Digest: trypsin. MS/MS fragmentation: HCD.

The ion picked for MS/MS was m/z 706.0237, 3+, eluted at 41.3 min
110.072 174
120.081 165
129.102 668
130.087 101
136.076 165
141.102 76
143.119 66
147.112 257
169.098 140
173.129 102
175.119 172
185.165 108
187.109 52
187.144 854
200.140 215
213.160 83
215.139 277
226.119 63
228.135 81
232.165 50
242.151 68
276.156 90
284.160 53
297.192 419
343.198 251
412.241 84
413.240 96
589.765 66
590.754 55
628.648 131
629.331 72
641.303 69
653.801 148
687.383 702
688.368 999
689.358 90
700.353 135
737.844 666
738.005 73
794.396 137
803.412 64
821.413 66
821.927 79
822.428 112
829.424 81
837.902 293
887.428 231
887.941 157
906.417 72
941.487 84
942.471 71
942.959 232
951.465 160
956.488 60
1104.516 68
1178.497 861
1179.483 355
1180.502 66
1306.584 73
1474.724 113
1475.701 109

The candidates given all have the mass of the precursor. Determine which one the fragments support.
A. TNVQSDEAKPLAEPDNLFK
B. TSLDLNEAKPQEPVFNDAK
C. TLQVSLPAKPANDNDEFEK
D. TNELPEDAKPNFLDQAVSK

C, namely TLQVSLPAKPANDNDEFEK. Compare the matched b and y ions: 1 for A, 1 for B, 12 for C and 1 for D.

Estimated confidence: 0.99
Assignments: immonium F (120.081), y1-18 (129.102), y1-17 (130.087), PA-28 internal (141.102), y1 (147.112), PA internal (169.098), VS internal (187.109), a2 (187.144), AK internal (200.140), b2 (215.139), QV internal (228.135), LQ internal (242.151), y2 (276.156), PAK internal (297.192), b3 (343.198), y11^2 (653.801), precursor-17^3 (700.353), y13^2 (737.844), y14^2 (794.396), y15^2 (837.902), y16^2 (887.428), y17-18^2 (942.471), y17-17^2 (942.959), y17^2 (951.465), y10 (1178.497), y11 (1306.584)